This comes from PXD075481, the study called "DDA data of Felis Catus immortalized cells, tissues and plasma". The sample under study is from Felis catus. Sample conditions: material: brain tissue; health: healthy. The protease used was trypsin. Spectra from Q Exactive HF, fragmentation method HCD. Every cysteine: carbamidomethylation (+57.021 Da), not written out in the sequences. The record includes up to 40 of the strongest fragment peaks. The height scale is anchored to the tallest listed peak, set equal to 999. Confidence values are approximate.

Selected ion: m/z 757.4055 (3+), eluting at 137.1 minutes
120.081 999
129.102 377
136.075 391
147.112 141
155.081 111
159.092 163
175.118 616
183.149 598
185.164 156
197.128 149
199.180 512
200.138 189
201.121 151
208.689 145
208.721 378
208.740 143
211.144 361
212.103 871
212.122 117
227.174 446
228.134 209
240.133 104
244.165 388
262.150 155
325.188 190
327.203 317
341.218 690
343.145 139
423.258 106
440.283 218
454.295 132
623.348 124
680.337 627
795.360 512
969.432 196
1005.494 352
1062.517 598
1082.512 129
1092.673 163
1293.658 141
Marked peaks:
| m/z | ion |
|---|---|
| 175.118 | y(1)+ |
| 199.180 | a(2)+ |
| 227.174 | b(2)+ |
| 262.150 | y(2)+ |
| 325.188 | internal LPN |
| 327.203 | internal NLV |
| 341.218 | b(3)+ |
| 440.283 | internal LNLV |
| 454.295 | b(4)+ |
| 680.337 | y(6)+ |
| 795.360 | y(7)+ |
| 1005.494 | y(9)+ |
| 1062.517 | y(10)+ |
Putative IDs:
  ILNLVLPNMSLGPIDSSMLSR (confidence 0.90)
Mods: none | Formula: C99H172N26O30S2 | Precursor error: -10.0 ppm | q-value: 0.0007 | Species: Felis catus